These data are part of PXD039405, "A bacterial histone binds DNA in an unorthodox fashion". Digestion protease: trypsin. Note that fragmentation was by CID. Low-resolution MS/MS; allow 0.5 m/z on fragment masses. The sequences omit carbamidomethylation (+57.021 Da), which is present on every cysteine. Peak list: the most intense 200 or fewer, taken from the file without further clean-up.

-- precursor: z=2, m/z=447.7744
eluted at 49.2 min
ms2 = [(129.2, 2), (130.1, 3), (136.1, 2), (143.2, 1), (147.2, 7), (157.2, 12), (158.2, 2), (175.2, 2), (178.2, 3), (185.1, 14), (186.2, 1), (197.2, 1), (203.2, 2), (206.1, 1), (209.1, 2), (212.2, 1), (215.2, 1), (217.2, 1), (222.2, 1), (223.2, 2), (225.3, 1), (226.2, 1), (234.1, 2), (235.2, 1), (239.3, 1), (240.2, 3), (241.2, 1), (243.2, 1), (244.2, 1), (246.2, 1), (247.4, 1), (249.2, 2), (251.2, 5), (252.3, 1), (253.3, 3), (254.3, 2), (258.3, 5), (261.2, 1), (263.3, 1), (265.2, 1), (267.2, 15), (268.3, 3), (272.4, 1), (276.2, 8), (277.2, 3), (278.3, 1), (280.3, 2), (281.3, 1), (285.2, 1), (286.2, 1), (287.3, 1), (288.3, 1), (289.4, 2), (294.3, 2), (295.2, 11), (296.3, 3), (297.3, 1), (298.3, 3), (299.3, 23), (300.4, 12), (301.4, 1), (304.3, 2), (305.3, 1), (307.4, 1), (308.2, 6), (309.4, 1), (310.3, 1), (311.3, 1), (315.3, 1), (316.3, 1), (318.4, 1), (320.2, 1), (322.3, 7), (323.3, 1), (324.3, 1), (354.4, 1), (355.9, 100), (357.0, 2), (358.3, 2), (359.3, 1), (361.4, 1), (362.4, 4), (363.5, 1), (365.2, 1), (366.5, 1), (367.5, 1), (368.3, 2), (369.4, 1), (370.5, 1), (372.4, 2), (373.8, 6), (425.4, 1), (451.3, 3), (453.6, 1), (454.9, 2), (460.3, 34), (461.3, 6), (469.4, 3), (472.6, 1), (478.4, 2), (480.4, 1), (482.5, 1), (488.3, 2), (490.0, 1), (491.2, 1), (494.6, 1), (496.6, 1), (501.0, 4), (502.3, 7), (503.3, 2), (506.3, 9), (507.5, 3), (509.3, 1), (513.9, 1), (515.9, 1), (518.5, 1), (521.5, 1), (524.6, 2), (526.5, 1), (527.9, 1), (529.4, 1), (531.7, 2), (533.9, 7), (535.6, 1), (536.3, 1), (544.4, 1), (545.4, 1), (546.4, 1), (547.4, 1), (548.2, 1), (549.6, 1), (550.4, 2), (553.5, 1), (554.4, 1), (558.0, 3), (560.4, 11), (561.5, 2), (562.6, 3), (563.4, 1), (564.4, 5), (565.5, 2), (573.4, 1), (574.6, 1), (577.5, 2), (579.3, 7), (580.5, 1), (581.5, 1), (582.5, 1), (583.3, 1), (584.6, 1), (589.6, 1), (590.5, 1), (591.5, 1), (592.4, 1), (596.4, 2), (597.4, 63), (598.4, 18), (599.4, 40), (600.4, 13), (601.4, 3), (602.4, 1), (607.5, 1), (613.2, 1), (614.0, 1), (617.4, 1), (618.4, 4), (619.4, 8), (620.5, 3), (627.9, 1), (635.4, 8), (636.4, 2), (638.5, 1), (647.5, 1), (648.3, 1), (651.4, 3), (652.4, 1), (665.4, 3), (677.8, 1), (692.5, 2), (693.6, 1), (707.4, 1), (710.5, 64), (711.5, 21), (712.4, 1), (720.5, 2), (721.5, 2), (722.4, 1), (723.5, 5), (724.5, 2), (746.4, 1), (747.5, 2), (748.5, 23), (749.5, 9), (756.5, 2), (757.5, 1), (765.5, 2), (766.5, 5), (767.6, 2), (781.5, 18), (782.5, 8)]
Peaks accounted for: 147.2 [y1], 276.2 [y2], 460.3 [y4], 597.4 [y5], 299.3 [y5^2], 710.5 [y6], 355.9 [y6^2], 781.5 [y7], 185.1 [b2], 298.3 [b3], 506.3 [b5], 619.4 [b6], 748.5 [b7], 130.1 [y1-NH3], 258.3 [y2-H2O], 579.3 [y5-H2O], 692.5 [y6-H2O], 280.3 [b3-H2O], 157.2 [a2], 478.4 [a5], 720.5 [a7], 461.3 [y4 13C], 507.5 [b5 13C], 580.5 [y5-H2O 13C], 598.4 [y5 13C], 620.5 [b6 13C], 711.5 [y6 13C], 749.5 [b7 13C], 782.5 [y7 13C]
Likeliest peptide: LALHALEK - secure, 99%
Calculated mass: 893.5335 Da
Error: +0.9 ppm
Matched intensity: 55%
Bond coverage: 7 of 7
Stretches of unproven order: none